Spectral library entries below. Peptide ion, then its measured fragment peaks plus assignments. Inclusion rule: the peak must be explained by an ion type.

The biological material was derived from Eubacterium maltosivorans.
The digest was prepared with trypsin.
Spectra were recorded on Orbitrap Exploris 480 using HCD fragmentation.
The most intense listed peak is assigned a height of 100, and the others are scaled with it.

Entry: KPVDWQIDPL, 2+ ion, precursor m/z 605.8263
229.154|100 [y2] 344.182|16 [y3] 440.249|16 [b4] 626.332|11 [b5]
754.387|25 [b6] 965.472|8 [b8-NH3] 982.499|70 [b8]
Confidence: very strong, 99%

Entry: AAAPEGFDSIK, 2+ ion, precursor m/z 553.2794
115.086|18 [a2] 129.102|6 [y1-H2O] 141.102|8 [AP-CO internal] 143.081|50 [b2]
147.113|12 [y1] 169.097|13 [AP internal] 199.107|8 [PE-CO internal] 214.118|17 [b3]
227.103|7 [PE internal] 347.228|10 [y3] 446.723|100 [y8 2+] 482.243|13 [y9 2+]
546.216|9 [PEGFD internal] 633.247|7 [PEGFDS internal] 666.342|34 [y6] 795.386|27 [y7]
892.441|57 [y8] 963.480|8 [y9]
Confidence: very strong, 99%